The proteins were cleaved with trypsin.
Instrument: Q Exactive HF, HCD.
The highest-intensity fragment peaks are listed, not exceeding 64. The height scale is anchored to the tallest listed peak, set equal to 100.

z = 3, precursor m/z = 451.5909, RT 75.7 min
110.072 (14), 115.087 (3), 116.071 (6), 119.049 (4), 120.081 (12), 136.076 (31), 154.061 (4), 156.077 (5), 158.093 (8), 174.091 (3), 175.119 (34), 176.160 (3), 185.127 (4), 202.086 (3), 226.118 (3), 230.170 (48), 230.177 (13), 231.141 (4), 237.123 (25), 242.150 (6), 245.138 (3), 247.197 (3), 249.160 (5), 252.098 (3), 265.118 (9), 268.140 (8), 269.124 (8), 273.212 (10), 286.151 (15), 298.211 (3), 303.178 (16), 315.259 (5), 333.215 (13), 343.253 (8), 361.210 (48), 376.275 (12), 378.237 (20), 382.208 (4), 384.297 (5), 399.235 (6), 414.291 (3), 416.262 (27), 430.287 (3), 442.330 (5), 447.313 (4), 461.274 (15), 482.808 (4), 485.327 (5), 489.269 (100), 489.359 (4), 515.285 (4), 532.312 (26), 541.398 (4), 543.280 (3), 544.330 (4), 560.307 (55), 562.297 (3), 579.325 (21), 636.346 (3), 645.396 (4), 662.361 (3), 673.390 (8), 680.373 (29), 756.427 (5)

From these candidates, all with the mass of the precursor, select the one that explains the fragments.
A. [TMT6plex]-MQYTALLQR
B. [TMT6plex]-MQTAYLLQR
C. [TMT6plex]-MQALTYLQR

Answer: C, [TMT6plex]-MQALTYLQR. Counting the matched b and y ions gives 5 for A, 5 for B and 9 for C.

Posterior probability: 0.99
Peak assignments: 175.119 (y1); 303.178 (y2); 416.262 (y3); 579.325 (y4); 680.373 (y5); 361.210 (b1); 489.269 (b2); 560.307 (b3); 673.390 (b4); 158.093 (y1-NH3); 286.151 (y2-NH3); 399.235 (y3-NH3); 562.297 (y4-NH3); 662.361 (y5-H2O); 543.280 (b3-NH3); 756.427 (b5-H2O); 333.215 (a1); 461.274 (a2); 532.312 (a3); 645.396 (a4); 185.127 (internal AL); 237.123 (internal TY-CO); 242.150 (internal LQ); 265.118 (internal TY); 136.076 (Imm-Y); 230.170 (whole tag)